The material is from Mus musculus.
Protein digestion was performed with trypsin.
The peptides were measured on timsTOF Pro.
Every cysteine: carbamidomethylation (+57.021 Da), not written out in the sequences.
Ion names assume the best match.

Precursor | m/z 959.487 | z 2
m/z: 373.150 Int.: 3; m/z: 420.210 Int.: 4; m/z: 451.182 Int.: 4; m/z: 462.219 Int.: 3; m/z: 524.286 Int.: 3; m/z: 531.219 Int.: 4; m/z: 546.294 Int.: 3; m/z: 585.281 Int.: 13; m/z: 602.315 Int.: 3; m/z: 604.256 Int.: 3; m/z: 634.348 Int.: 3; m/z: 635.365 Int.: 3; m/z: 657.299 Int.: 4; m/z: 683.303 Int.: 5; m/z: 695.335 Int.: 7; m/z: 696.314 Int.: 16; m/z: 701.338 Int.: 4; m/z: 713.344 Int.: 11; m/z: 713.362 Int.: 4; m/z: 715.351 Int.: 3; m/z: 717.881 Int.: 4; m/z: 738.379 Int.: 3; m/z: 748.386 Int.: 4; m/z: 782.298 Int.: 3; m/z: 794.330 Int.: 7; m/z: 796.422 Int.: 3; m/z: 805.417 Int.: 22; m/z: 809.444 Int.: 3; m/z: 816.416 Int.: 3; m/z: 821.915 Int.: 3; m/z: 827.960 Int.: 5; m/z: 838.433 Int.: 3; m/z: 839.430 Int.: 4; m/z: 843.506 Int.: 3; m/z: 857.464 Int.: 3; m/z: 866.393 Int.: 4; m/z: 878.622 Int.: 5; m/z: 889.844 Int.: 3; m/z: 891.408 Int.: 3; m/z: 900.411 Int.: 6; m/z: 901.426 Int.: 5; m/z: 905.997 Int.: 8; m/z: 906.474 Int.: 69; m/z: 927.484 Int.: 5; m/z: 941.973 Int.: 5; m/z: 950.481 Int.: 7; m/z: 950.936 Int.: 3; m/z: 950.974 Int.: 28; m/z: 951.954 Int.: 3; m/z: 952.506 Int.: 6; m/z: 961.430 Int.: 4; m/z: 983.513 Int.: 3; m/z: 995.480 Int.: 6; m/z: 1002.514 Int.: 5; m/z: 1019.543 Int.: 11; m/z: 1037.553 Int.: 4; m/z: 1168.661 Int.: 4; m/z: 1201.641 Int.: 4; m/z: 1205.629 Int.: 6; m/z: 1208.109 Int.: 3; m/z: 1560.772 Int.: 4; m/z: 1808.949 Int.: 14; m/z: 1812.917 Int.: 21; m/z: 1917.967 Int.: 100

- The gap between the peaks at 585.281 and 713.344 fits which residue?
  The two peaks differ by 128.063; this matches glutamine (Q), residue mass 128.059.

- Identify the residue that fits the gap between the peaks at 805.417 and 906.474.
  The gap equals 101.057 and corresponds to threonine (T), which has a residue mass of 101.048.

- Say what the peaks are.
  634.35 (y6), 748.39 (y7), 805.42 (y8), 906.47 (y9), 1019.54 (y10), 1205.63 (y11), 838.43 (y15++), 585.28 (b5), 713.34 (b6), 1002.51 (y10-NH3), 715.35 (y13-H2O++), 695.34 (b6-H2O), 696.31 (b6-NH3), 995.48 (b8-NH3), 950.48 (precursor-H2O++), 950.97 (precursor-NH3++), 1917.97 (precursor)

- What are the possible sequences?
    ELLDNQWLTGNTLSSAR (prob. 0.99)

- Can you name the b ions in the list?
  b5 and b6.

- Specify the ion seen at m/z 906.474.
  m/z 906.474 represents y9, namely the last 9 residues (TGNTLSSAR), charge 1+.

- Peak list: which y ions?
  y6, y7, y8, y9, y10, y11 and y15.

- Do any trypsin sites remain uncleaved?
  Count: 0.